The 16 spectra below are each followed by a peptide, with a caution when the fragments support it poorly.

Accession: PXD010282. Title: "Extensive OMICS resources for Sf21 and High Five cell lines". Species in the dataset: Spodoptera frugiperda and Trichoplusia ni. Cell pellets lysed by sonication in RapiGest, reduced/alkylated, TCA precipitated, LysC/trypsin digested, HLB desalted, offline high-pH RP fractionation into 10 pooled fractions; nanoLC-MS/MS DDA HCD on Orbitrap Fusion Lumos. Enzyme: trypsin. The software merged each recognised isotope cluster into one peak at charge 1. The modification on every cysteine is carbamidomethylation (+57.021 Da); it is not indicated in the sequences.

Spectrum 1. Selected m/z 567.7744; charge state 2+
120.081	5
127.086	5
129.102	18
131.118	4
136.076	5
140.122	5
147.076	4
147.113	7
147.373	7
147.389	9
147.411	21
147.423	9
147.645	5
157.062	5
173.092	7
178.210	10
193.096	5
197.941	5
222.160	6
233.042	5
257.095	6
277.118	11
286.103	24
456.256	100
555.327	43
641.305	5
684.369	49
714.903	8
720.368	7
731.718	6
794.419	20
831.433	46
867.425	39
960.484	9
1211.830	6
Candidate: SSEFEVPSPR
Probability correct: 98%
Calculated mass: 1133.5353 Da
Backbone bonds with an ion: 5 of 9
Precursor neutral mass: 1133.534 Da
Ion assignments: 456.26 y(4), 555.33 y(5), 684.37 y(6), 831.43 y(7), 960.48 y(8), 157.06 b(2)-H2O, 286.10 b(3)-H2O, 147.08 a(2), 277.12 EF internal, 120.08 imm(F)

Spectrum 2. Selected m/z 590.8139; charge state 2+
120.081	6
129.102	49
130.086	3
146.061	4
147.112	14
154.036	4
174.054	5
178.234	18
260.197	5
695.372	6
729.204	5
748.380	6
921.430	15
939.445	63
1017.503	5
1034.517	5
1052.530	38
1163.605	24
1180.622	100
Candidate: unassigned
Precursor neutral mass: 1179.613 Da

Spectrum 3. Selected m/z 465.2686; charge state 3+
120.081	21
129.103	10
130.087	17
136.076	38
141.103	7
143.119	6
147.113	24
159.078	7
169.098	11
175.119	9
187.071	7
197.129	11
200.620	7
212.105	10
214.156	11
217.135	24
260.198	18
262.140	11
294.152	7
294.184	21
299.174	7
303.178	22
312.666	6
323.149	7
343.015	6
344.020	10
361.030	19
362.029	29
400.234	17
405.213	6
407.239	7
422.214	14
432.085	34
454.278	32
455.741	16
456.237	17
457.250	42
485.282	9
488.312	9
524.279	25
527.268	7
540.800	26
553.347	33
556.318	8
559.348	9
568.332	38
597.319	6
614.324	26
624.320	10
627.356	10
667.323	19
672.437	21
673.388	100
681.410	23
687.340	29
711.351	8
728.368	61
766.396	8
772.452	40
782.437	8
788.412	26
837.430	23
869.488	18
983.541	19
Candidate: QRTVENIVGHLK
Probability correct: 98%
Calculated mass: 1392.7837 Da
Backbone bonds with an ion: 7 of 11
Precursor neutral mass: 1392.784 Da
Ion assignments: 147.11 y(1), 260.20 y(2), 454.28 y(4), 553.35 y(5), 485.28 b(4), 614.32 b(5), 728.37 b(6), 129.10 y(1)-H2O, 130.09 y(1)-NH3, 711.35 b(6)-NH3

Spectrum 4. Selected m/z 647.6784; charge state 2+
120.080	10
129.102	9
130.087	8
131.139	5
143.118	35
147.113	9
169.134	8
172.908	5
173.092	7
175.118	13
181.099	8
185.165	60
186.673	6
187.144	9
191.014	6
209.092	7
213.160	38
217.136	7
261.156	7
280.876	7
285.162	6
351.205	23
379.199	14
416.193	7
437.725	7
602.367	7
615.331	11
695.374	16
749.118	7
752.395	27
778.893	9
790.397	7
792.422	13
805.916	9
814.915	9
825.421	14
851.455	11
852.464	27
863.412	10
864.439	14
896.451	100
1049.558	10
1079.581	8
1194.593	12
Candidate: none found
Precursor neutral mass: 1293.342 Da

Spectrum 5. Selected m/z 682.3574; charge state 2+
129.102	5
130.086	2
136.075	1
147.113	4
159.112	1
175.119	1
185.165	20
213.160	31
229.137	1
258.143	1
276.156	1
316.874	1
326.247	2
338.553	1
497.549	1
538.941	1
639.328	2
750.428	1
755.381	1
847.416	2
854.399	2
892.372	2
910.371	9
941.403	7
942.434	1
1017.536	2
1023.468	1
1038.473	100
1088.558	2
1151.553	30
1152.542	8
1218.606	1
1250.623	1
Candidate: LVDCMRTVLEK
Probability correct: 80%
Precursor neutral mass: 1362.700 Da
Ion assignments: 147.11 y(1), 276.16 y(2), 1151.55 y(9), 1250.62 y(10), 213.16 b(2), 1088.56 b(9), 129.10 y(1)-H2O, 130.09 y(1)-NH3, 258.14 y(2)-H2O, 185.17 a(2)

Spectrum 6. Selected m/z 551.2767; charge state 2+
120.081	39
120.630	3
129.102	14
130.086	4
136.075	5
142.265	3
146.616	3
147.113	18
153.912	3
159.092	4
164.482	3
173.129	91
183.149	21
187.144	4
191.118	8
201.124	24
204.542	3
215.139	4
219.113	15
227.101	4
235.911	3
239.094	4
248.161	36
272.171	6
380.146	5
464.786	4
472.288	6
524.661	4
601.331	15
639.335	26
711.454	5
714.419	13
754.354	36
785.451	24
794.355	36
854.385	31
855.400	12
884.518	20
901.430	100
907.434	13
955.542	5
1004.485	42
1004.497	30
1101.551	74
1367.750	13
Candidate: SLFDYDTLK
Probability correct: 75%
Precursor neutral mass: 1100.539 Da
Ion assignments: 147.11 y(1), 639.34 y(5), 901.43 y(7), 201.12 b(2), 129.10 y(1)-H2O, 130.09 y(1)-NH3, 173.13 a(2), 1101.55 parent, 187.14 TL-CO internal, 215.14 TL internal, 380.15 YDT internal, 120.08 imm(F), 136.08 imm(Y)

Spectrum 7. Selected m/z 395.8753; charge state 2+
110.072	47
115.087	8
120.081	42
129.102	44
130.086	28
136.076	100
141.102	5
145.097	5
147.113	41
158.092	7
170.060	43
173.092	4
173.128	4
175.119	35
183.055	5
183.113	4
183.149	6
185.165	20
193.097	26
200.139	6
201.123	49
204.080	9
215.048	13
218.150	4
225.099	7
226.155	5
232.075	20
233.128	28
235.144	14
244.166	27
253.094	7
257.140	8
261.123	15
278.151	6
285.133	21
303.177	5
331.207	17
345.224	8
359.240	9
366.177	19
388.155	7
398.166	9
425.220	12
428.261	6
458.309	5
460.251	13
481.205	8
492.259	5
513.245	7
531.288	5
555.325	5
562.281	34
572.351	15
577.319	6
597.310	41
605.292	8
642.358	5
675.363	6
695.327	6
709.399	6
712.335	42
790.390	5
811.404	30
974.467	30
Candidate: no reliable match
Precursor neutral mass: 789.736 Da

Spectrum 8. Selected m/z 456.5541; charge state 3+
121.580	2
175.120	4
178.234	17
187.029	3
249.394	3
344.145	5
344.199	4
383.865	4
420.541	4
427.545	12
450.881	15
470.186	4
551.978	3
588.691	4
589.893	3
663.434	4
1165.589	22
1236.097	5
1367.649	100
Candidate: not identified
Precursor neutral mass: 1366.640 Da

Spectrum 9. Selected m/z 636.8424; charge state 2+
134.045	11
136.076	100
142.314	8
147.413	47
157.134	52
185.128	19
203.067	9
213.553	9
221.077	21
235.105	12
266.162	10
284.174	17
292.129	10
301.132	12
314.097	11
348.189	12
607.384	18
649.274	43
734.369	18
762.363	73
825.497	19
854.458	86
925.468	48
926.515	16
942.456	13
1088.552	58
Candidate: AIYASCPILHK
Probability correct: 80%
Precursor neutral mass: 1271.670 Da
Ion assignments: 284.17 y(2), 607.38 y(5), 854.46 y(7), 1088.55 y(9), 185.13 b(2), 348.19 b(3), 266.16 y(2)-H2O, 157.13 a(2), 136.08 imm(Y)

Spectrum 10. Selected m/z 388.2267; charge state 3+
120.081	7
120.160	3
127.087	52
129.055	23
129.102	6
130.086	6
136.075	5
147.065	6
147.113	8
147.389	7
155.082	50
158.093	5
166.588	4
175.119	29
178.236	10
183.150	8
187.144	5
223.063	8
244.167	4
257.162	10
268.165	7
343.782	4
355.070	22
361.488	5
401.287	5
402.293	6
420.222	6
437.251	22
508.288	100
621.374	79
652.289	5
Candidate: unknown
Precursor neutral mass: 1161.658 Da

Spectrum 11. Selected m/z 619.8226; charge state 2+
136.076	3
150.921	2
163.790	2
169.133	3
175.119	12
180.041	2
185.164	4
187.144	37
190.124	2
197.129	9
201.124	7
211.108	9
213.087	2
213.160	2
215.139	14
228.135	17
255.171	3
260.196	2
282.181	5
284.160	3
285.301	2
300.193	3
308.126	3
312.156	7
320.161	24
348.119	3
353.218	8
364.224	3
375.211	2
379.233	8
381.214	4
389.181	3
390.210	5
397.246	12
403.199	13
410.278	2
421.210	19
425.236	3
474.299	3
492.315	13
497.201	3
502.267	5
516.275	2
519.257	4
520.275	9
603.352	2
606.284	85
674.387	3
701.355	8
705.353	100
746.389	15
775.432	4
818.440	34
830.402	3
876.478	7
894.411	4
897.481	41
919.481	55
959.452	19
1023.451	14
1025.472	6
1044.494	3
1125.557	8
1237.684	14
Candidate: no confident match
Precursor neutral mass: 1237.631 Da

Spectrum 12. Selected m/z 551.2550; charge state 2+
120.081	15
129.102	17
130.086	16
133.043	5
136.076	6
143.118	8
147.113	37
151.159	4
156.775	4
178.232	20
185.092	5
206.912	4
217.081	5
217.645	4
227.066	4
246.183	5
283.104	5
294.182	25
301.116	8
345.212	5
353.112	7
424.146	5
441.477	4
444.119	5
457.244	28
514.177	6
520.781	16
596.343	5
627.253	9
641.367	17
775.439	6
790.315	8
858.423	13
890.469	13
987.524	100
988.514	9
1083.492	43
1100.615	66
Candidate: QDGCAIYFK
Probability correct: 98%
Calculated mass: 1100.4961 Da
Backbone bonds with an ion: 6 of 8
Precursor neutral mass: 1100.495 Da
Ion assignments: 147.11 y(1), 294.18 y(2), 457.24 y(3), 641.37 y(5), 858.42 y(7), 301.12 b(3), 129.10 y(1)-H2O, 130.09 y(1)-NH3, 227.07 b(2)-NH3, 283.10 b(3)-H2O, 444.12 b(4)-NH3, 514.18 b(5)-H2O, 627.25 b(6)-H2O, 790.32 b(7)-H2O, 120.08 imm(F), 133.04 imm(C(cam)), 136.08 imm(Y)

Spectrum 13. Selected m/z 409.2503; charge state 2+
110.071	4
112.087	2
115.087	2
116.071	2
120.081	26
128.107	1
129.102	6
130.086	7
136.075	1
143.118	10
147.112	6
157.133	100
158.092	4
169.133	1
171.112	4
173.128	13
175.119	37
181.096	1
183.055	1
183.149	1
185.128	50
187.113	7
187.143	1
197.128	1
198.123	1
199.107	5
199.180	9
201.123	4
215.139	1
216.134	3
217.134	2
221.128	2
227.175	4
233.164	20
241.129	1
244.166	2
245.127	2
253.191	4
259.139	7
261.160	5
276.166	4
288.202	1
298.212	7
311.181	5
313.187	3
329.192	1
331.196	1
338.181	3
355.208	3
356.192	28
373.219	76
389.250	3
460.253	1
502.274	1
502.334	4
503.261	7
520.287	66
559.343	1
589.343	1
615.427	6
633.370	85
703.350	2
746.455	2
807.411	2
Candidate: ALLFPTR
Probability correct: 90%
Other possibilities: AILFPTR [5%]
Calculated mass: 816.4858 Da
Backbone bonds with an ion: 6 of 6
Precursor neutral mass: 816.486 Da
Ion assignments for the leading candidate: 175.12 y(1), 276.17 y(2), 373.22 y(3), 520.29 y(4), 633.37 y(5), 746.46 y(6), 185.13 b(2), 298.21 b(3), 158.09 y(1)-NH3, 259.14 y(2)-NH3, 355.21 y(3)-H2O, 356.19 y(3)-NH3, 502.27 y(4)-H2O, 503.26 y(4)-NH3, 157.13 a(2), 171.11 PT-CO internal, 181.10 PT-H2O internal, 199.11 PT internal, 199.18 LL-CO internal, 217.13 FP-CO internal, 227.18 LL internal, 233.16 LF-CO internal, 245.13 FP internal, 261.16 LF internal, 112.09 imm(R-NH3), 120.08 imm(F)

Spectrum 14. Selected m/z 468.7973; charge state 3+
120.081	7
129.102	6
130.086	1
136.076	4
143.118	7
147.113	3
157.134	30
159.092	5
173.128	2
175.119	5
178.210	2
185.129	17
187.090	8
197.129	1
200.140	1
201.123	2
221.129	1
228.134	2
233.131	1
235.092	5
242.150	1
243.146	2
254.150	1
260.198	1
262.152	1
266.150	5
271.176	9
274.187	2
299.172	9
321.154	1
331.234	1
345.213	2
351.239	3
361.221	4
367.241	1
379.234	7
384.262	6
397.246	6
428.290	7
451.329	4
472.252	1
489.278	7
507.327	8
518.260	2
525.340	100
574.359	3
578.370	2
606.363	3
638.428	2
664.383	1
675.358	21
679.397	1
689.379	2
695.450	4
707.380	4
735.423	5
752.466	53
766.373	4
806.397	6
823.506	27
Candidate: none found
Precursor neutral mass: 1403.370 Da

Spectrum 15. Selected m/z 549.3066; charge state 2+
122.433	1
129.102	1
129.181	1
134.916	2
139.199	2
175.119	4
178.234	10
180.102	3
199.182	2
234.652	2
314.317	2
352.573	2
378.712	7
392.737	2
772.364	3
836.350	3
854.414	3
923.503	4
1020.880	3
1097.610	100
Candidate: no peptide assigned
Precursor neutral mass: 1096.599 Da

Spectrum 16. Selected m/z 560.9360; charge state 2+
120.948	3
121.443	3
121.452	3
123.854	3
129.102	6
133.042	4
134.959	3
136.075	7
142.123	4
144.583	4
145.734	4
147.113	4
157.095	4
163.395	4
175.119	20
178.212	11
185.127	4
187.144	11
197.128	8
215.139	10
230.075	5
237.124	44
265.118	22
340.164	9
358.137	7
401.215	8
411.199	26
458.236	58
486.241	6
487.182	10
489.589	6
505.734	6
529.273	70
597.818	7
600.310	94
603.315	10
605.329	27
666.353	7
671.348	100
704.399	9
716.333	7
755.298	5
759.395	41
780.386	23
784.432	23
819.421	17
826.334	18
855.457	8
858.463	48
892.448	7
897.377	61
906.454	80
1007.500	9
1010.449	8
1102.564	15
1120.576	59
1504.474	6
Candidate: unassigned
Precursor neutral mass: 1119.857 Da